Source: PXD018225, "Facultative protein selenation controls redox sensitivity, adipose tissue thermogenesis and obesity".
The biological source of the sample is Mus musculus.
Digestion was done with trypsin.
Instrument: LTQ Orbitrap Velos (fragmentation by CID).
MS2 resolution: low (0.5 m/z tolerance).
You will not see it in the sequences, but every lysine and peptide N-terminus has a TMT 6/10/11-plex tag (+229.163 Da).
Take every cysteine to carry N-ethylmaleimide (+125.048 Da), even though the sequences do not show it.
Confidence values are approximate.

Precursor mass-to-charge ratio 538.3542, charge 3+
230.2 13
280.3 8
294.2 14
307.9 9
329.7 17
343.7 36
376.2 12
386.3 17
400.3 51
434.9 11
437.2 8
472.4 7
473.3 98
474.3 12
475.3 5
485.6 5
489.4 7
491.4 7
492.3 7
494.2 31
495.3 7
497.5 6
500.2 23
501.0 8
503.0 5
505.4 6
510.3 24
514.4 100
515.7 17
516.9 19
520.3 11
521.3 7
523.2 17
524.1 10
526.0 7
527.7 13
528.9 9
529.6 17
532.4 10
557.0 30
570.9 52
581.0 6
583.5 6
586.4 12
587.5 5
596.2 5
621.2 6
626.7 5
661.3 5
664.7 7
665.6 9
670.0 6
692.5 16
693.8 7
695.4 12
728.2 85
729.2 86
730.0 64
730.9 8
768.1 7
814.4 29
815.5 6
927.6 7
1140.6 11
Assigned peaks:
376.2,y1
473.3,y2
586.4,y3
814.4,y4
927.6,y5
343.7,b2++
400.3,b3++
1140.6,b5
570.9,b5++
532.4,p-H2O+++
474.3,y2 isotope
815.5,y4 isotope
ID: KVICIPK [confident]
Modifications: only the fixed ones
Share of listed intensity explained: 28%
Backbone bonds with an ion: 5 of 6
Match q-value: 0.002
Protein: Aldo-keto reductase family 1 member A1 (Akr1a1, Q9JII6)
Order not fixed by the main ion series: K1-V2